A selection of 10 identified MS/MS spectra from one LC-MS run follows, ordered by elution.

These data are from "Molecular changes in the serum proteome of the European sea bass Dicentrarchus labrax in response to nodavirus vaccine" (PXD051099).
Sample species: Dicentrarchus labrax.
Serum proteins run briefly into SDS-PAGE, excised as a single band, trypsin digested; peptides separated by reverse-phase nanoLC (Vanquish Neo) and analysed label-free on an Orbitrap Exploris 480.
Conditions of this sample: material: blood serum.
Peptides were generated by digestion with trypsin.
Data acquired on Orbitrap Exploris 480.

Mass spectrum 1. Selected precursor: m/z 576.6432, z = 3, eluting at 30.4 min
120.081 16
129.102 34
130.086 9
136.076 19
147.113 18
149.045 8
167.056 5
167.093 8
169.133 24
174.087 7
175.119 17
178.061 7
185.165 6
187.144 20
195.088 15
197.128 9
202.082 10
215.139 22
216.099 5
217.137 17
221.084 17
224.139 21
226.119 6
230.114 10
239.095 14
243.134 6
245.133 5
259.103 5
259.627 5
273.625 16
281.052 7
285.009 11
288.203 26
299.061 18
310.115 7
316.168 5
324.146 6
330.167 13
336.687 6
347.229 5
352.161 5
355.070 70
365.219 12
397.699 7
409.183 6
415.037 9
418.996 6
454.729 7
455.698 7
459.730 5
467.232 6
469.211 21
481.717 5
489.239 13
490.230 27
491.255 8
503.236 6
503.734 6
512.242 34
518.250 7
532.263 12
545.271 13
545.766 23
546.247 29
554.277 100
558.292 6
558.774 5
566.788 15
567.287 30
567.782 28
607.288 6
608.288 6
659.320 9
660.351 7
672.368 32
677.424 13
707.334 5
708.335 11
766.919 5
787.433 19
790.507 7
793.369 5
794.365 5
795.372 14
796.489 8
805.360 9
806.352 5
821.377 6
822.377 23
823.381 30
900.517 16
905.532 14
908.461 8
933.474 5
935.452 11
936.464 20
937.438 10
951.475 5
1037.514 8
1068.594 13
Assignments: 147.113 y1 +K; 347.229 y3 +TV; 677.424 y6 +TTK; 790.507 y7 +I; 905.532 y8 +D; 1068.594 y9 +Y; 766.919 y13++; 195.088 b2 +GH; 310.115 b3 +D; 409.183 b4 +V; 546.247 b5 +H; 273.625 b5++; 659.320 b6 +L; 330.167 b6++; 469.211 b8++ +YD; 129.102 y1-H2O; 130.086 y1-NH3; 167.093 a2; 518.250 a5; 136.076 imm. Y
Ranking:
  GHDVHLYDITTKTVK as its M+1 isotope (high, 99%)

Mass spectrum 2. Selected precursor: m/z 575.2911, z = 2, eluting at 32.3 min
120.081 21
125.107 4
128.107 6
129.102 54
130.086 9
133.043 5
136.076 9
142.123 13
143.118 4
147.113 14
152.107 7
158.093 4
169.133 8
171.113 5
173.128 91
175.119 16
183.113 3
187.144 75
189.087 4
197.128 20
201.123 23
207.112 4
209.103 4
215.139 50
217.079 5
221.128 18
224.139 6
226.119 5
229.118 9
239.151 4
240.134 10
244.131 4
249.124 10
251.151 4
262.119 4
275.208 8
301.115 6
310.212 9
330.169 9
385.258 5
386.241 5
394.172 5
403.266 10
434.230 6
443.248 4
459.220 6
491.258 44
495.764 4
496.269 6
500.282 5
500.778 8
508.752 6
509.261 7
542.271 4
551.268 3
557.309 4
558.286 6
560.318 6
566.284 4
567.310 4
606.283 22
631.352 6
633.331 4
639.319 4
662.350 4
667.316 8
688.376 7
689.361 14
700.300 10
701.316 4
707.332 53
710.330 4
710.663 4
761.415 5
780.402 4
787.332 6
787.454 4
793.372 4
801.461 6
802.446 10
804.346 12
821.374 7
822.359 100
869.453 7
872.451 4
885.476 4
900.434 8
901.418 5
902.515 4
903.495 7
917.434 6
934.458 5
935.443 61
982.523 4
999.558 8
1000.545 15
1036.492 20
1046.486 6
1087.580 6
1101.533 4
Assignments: 175.119 y1 +R; 491.258 y5; 606.283 y6 +D; 707.332 y7 +T; 822.359 y8 +N(+0.98); 935.443 y9 +I; 1036.492 y10 +T; 215.139 b2 +LT; 443.248 b4 +IN(+0.98); 158.093 y1-NH3; 804.346 y8-H2O; 917.434 y9-H2O; 459.220 y9-H2O++; 197.128 b2-H2O; 310.212 b3-H2O; 900.434 b9-H2O; 901.418 b9-NH3; 187.144 a2; 566.284 p-H2O++; 201.123 int(IN(+0.98)-CO); 229.118 int(IN(+0.98)); 330.169 int(TIN(+0.98))
Ranking:
  LTIN(+0.98)TDGTTGR (high, 99%)

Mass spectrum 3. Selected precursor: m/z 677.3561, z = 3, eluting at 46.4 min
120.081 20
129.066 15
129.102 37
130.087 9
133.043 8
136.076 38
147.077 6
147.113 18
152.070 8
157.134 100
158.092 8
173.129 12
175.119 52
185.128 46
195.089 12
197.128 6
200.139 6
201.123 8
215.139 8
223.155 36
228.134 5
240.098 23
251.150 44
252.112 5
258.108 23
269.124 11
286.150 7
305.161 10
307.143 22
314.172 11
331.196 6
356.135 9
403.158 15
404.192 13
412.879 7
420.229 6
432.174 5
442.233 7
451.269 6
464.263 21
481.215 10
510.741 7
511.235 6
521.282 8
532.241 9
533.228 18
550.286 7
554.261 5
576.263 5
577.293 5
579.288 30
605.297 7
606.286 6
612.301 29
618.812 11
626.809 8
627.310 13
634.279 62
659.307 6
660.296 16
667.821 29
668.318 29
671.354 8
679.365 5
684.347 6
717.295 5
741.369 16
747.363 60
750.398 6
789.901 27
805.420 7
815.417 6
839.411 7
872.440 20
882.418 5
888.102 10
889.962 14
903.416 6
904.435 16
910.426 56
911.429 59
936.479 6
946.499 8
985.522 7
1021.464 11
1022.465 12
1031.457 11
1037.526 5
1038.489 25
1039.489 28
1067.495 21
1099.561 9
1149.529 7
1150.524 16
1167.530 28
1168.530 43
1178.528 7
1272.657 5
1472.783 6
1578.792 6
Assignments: 147.113 y1 +K; 307.143 y2 +C(+57.02); 420.229 y3 +L; 741.369 y12++; 1578.792 y13 +P; 789.901 y13++; 889.962 y15++ +TV; 946.499 y16++ +L; 251.150 b2 +HL; 451.269 b4 +TV; 805.420 b14++; 129.102 y1-H2O; 130.087 y1-NH3; 223.155 a2; 671.354 p-NH3+++; 133.043 imm. C(cam); 136.076 imm. Y
Ranking:
  HLTVPVSERANYELLC(+57.02)K as its M+1 isotope (fairly high, 90%)

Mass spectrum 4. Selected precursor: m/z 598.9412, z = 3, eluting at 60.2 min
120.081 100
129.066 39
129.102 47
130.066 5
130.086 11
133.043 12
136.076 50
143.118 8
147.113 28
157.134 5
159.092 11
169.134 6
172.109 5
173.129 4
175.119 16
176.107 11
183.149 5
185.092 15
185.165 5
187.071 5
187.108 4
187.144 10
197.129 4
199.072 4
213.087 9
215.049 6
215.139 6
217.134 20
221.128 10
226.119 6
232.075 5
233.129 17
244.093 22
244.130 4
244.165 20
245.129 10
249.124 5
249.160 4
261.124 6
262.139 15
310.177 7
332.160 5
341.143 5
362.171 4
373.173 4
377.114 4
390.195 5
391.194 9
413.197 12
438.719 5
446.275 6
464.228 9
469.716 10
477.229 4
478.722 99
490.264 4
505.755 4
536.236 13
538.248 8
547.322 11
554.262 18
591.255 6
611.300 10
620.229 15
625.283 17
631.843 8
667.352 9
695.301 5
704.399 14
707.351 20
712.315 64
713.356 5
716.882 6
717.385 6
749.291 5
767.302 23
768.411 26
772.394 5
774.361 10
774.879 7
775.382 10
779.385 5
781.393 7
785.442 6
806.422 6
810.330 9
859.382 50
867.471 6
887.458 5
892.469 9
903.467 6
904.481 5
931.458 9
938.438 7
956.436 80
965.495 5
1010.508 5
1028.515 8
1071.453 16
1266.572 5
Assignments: 147.113 y1 +K; 244.165 y2 +P; 391.194 y3 +M(+15.99); 554.262 y4 +Y; 667.352 y5 +I; 931.458 y7 +YT; 1028.515 y8 +P; 244.130 b2 +DK; 620.229 b5 +N(+0.98)TC(+57.02); 767.302 b6 +F; 129.102 y1-H2O; 130.086 y1-NH3; 490.264 y4-CH4SO; 704.399 y6-CH4SO; 1010.508 y8-H2O; 505.755 y8-H2O++; 226.119 b2-H2O; 341.143 b3-H2O; 749.291 b6-H2O; 362.171 int(PYT); 377.114 int(N(+0.98)TC(+57.02)); 120.081 imm. F; 133.043 imm. C(cam); 136.076 imm. Y
Ranking:
  DKN(+0.98)TC(+57.02)FPYTIYM(+15.99)PK (high, 98%)

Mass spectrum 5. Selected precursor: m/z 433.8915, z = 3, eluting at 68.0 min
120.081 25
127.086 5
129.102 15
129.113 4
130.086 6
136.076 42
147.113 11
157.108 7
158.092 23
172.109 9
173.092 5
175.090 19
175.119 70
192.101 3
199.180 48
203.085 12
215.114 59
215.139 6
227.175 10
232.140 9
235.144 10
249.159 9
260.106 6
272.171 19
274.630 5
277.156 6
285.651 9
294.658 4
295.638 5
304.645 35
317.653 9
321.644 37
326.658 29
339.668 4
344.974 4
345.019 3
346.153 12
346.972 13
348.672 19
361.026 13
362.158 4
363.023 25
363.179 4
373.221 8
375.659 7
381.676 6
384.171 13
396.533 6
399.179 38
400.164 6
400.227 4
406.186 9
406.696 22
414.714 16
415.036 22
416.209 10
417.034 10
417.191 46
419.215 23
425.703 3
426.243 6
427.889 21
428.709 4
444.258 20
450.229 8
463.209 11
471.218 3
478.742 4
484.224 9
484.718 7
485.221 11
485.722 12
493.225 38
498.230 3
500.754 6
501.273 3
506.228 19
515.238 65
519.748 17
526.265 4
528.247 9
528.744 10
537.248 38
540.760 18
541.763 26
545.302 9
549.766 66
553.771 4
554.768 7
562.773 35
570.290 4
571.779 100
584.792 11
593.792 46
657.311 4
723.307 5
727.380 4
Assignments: 175.119 y1 +R; 272.171 y2 +P; 373.221 y3 +T; 444.258 y4 +A; 545.302 y5 +T; 406.186 y7++ +D(+37.95)L; 537.248 y9++ +YV; 593.792 y10++ +L; 227.175 b2 +IL; 157.108 y1-H2O; 158.092 y1-NH3; 426.243 y4-H2O; 528.247 y9-H2O++; 528.744 y9-NH3++; 584.792 y10-H2O++; 199.180 a2; 427.889 p-H2O+++; 129.113 imm. R; 136.076 imm. Y
Ranking:
  ILYVDLTATPR plus a calcium ion in place of two protons (+37.947 Da), site not determined (fairly high, 90%)

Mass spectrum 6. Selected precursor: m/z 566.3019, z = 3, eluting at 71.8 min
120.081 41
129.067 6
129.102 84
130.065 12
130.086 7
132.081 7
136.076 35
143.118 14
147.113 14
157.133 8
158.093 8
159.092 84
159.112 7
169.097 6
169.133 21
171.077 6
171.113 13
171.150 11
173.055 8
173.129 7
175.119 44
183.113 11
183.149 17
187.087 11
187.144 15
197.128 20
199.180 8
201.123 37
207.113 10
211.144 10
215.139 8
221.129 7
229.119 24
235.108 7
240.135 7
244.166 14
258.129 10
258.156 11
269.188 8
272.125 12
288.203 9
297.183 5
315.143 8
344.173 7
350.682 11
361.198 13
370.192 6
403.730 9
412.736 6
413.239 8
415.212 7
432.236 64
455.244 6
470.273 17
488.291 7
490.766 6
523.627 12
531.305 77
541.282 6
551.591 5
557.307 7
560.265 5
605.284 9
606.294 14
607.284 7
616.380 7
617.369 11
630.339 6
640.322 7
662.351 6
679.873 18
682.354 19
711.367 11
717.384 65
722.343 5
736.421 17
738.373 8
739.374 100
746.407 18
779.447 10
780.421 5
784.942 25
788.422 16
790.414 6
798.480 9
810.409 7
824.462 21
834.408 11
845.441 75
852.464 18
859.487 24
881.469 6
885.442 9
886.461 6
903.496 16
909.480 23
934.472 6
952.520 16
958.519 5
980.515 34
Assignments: 175.119 y1 +R; 361.198 y2 +W; 432.236 y3 +A; 531.305 y4 +V; 717.384 y5 +W; 788.422 y6 +A; 845.441 y7 +G; 958.519 y8 +I; 470.273 b4; 682.354 b6 +PN(+0.98); 739.374 b7 +G; 370.192 b7++; 852.464 b8 +I; 909.480 b9 +G; 455.244 b9++; 980.515 b10 +A; 490.766 b10++; 158.093 y1-NH3; 344.173 y2-NH3; 415.212 y3-NH3; 350.682 y5-NH3++; 790.414 y14-H2O++; 722.343 b7-NH3; 171.150 a2; 824.462 a8; 952.520 a10; 129.067 int(GA); 143.118 int(GI-CO); 171.113 int(GI); 173.055 int(N(+0.98)G); 315.143 int(GAW); 159.092 imm. W
Ranking:
  VVRDPN(+0.98)GIGAWVAWR (fairly high, 90%)

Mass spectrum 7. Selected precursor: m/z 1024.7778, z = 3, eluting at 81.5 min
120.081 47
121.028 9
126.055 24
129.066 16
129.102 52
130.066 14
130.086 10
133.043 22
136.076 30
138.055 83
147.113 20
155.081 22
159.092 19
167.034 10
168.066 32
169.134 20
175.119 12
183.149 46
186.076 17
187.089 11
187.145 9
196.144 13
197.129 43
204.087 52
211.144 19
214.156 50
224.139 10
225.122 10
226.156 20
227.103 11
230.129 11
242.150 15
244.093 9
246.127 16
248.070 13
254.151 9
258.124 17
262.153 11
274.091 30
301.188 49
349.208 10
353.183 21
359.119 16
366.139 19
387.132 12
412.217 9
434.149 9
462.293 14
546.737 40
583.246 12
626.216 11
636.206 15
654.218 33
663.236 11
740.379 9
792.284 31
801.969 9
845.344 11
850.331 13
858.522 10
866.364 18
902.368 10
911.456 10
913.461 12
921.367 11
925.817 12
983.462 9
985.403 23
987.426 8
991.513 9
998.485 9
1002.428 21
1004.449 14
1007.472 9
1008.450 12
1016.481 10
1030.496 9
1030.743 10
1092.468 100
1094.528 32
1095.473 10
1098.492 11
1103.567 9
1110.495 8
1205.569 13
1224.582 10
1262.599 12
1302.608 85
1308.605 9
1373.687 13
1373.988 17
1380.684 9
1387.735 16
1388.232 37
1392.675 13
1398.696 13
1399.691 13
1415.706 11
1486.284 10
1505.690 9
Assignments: 147.113 y1 +K; 301.188 y3 +PG; 866.364 y7; 1092.468 y9 +PE; 546.737 y9++; 1205.569 y10 +I; 1302.608 y11 +P; 1415.706 y12 +L; 654.218 b6; 850.331 b8 +PV; 921.367 b9 +A; 129.102 y1-H2O; 130.086 y1-NH3; 412.217 y4-H2O; 636.206 b6-H2O; 387.132 int(PEC(+57.02)); 792.284 int(PEC(+57.02)FEE); 120.081 imm. F; 133.043 imm. C(cam); 136.076 imm. Y
Ranking:
  ADSC(+57.02)GYPVASTC(+57.02)NDGTLPIPEC(+57.02)FEEPGK as its M+1 isotope (fairly high, 90%)

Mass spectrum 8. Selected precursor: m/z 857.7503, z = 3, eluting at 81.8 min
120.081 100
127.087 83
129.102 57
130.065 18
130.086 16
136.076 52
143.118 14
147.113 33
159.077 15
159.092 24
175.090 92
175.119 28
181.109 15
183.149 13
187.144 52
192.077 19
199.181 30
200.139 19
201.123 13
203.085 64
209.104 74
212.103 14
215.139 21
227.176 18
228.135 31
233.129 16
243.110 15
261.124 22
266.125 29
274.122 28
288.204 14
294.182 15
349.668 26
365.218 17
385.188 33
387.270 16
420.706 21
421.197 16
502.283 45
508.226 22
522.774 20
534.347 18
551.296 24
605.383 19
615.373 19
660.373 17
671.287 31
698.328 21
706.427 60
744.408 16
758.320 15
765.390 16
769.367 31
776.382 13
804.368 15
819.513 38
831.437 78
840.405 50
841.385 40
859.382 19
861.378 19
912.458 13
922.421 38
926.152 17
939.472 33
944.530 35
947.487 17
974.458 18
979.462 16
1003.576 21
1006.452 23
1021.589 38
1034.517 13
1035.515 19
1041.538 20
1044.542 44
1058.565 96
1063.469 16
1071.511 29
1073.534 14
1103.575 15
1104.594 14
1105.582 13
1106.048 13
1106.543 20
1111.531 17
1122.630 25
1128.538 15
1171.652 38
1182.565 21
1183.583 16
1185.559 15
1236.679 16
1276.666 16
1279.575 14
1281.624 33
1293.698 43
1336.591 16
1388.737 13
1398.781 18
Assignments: 175.119 y1 +R; 288.204 y2 +L; 387.270 y3 +V; 534.347 y4 +F; 605.383 y5 +A; 706.427 y6 +T; 819.513 y7 +L; 1021.589 y8 +W(+15.99); 1122.630 y9 +T; 1236.679 y10 +N; 1293.698 y11 +G; 266.125 b2 +HQ; 508.226 b5 +NGA; 671.287 b6 +Y; 758.320 b7 +S; 859.382 b8 +T; 1006.452 b9 +F; 1063.469 b10 +G; 1003.576 y8-H2O; 502.283 y8-H2O++; 1276.666 y11-NH3; 243.110 int(NGA); 120.081 imm. F; 136.076 imm. Y; 159.092 imm. W
Ranking:
  HQNGAYSTFGSGAGNTW(+15.99)LTAFVLR (fairly high, 90%)

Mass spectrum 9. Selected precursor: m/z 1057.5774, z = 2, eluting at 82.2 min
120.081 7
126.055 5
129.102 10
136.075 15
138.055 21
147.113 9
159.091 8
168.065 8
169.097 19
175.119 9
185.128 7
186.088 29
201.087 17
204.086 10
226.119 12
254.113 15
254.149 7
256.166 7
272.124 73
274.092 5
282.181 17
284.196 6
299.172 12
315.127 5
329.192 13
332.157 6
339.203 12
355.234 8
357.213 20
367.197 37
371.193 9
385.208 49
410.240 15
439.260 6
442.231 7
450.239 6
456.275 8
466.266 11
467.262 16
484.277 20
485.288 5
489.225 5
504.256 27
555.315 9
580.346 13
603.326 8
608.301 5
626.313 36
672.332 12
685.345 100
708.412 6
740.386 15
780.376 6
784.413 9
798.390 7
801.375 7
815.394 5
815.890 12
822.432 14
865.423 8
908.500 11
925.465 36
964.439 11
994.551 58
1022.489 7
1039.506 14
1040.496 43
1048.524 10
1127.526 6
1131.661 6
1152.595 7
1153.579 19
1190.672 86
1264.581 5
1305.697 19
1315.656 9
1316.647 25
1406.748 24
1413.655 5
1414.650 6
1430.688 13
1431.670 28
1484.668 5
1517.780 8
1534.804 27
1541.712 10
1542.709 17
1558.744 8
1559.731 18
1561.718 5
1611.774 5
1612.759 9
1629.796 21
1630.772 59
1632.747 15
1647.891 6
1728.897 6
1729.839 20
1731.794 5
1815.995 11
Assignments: 175.119 y1 +R; 329.192 y3 +PG; 489.225 y4 +C(+57.02); 685.345 y6 +PV; 784.413 y7 +V; 994.551 y9 +PL; 1190.672 y11 +PV; 1305.697 y12 +D; 1406.748 y13 +T; 1534.804 y14 +Q; 1647.891 y15 +I; 1815.995 y17 +PA; 908.500 y17++; 186.088 b2 +AN; 299.172 b3 +I; 467.262 b5 +PA; 580.346 b6 +I; 1517.780 y14-NH3; 450.239 b5-NH3; 282.181 int(IPA); 410.240 int(PAIQ); 626.313 int(PAIQTD)
Ranking:
  ANIPAIQTDPVPLVPVC(+57.02)PGR (high, 99%)

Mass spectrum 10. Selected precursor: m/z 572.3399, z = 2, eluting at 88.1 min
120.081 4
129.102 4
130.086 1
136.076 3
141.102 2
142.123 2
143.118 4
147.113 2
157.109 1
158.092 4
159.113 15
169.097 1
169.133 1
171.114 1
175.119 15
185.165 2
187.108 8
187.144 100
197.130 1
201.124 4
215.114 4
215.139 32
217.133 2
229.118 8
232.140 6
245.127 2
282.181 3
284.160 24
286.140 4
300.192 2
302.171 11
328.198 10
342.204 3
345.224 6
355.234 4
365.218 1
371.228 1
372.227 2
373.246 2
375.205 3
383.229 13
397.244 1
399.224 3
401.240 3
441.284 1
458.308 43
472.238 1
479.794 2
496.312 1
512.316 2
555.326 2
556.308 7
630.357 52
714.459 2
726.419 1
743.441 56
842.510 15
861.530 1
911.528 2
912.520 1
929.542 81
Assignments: 175.119 y1 +R; 232.140 y2 +G; 345.224 y3 +L; 458.308 y4 +I; 630.357 y6 +GD; 743.441 y7 +L; 372.227 y7++; 842.510 y8 +V; 929.542 y9 +S; 215.139 b2 +TL; 302.171 b3 +S; 401.240 b4 +V; 157.109 y1-H2O; 158.092 y1-NH3; 215.114 y2-NH3; 328.198 y3-NH3; 441.284 y4-NH3; 555.326 y5-H2O; 556.308 y5-NH3; 726.419 y7-NH3; 911.528 y9-H2O; 912.520 y9-NH3; 197.130 b2-H2O; 284.160 b3-H2O; 383.229 b4-H2O; 496.312 b5-H2O; 187.144 a2; 373.246 a4; 143.118 int(LG-CO); 159.113 int(SV-CO); 169.097 int(SV-H2O); 171.114 int(LG); 187.108 int(SV); 201.124 int(LS); 229.118 int(DI); 282.181 int(LSV-H2O); 286.140 int(LGD); 300.192 int(LSV); 342.204 int(DIL); 399.224 int(LGDI)
Ranking:
  TLSVLGDILGR (high, 99%)